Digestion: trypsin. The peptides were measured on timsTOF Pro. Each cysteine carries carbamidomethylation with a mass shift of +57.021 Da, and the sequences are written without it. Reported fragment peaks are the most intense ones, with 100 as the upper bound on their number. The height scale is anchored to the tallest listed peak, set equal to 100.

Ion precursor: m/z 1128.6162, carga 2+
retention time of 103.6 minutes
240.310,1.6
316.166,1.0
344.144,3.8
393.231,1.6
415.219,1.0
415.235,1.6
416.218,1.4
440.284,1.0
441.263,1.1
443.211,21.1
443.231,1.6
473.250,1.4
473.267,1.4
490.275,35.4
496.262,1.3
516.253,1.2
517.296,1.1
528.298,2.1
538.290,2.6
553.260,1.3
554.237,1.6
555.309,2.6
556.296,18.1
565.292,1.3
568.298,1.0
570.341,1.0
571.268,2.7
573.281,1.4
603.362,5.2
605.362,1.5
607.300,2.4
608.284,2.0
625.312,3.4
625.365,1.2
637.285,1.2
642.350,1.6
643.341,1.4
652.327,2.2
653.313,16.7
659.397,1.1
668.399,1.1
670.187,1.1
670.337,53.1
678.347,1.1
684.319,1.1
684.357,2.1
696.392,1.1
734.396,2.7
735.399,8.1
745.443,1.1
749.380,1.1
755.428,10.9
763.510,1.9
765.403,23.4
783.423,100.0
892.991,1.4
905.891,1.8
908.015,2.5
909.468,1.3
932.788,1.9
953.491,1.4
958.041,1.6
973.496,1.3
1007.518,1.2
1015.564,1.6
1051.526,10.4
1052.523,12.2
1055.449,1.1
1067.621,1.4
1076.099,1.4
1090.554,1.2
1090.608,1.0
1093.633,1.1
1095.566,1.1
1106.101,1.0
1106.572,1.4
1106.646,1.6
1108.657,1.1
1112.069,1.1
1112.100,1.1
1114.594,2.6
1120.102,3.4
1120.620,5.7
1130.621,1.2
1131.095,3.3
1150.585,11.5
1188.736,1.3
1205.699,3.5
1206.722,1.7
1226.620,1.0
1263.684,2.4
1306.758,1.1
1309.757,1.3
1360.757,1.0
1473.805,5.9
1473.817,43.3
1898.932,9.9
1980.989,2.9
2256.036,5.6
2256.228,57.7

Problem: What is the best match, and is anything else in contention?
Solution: {"DLDVINIPLLVTSEMLPAFR": "very strong"}

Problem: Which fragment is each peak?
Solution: 316.166 int(PAF), 344.144 b3, 393.231 y3, 415.219 a4, 440.284 int(VINI), 443.211 b4, 473.250 y4-NH3, 490.275 y4, 528.298 a5, 538.290 b5-H2O, 556.296 b5, 603.362 y5, 652.327 b6-H2O, 653.313 b6-NH3, 670.337 b6, 734.396 y6, 755.428 a7, 765.403 b7-H2O, 783.423 b7, 1051.526 y9, 1052.523 y9 iso1, 1106.646 b10, 1120.102 precursor-NH3++, 1150.585 y10, 1205.699 b11, 1263.684 y11, 1306.758 b12, 1473.817 y13, 2256.228 precursor

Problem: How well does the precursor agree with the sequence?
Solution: The mass error is -2.5 ppm, as the calculated m/z is 1128.6190.

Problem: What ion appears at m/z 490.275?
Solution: m/z 490.275 is assigned as y4, that is, the last 4 residues (PAFR), charge 1+.

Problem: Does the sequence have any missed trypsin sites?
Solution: No.

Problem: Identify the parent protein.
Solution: Complement C3-like (LOC113065133, A0A6P6M5W1, Carassius auratus), residues 512 to 531 (other genes whose proteins hold it: 1).